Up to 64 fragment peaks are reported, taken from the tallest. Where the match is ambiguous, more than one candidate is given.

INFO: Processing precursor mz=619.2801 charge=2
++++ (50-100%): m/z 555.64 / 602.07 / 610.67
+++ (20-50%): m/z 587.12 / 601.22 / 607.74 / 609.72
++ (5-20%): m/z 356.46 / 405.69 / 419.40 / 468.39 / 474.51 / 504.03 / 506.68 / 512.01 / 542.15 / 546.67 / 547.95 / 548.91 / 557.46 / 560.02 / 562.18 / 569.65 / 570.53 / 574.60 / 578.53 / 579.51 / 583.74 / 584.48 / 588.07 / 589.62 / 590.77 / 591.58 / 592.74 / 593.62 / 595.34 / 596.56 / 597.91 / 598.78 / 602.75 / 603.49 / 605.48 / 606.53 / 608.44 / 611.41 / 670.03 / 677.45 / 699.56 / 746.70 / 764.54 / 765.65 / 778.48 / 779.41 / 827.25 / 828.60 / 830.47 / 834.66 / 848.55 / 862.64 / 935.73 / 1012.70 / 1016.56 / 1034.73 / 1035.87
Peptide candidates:
1. AGPSM(ox)TDTAWGK 0.99
Chemical formula: C52H80N14O19S; Calculated mass: 1236.5445 Da; Share of listed intensity explained: 28%; Cleavages seen: 6 of 11; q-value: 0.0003; Stretches of unproven order: S4-M5, T8-K12
Assignments: y9²⁺ = 506.68; y10²⁺ = 555.64; y5 = 562.18; y11²⁺ = 583.74; precursor-H2O²⁺ = 610.67; y6 = 677.45; y7 = 778.48; b9-H2O = 830.47; b10-H2O = 1016.56

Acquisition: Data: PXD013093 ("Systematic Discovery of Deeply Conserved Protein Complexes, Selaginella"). The sample material stems from Selaginella moellendorffii. Co-fractionation mass spectrometry of a native protein extract from the spike moss Selaginella moellendorffii to discover conserved protein complexes. One extract from green tissue was separated by size exclusion chromatography and by a triple-column ion exchange series, and each fraction was analysed by LC-MS/MS. Recorded for this sample: run type: fraction series; material: green tissue; extract: native protein extract, size exclusion chromatography; fraction: SEC fraction 06. Proteins were proteolysed with trypsin. MS instrument: Orbitrap Fusion Lumos. The fragment scans are low resolution (about ±0.5 m/z).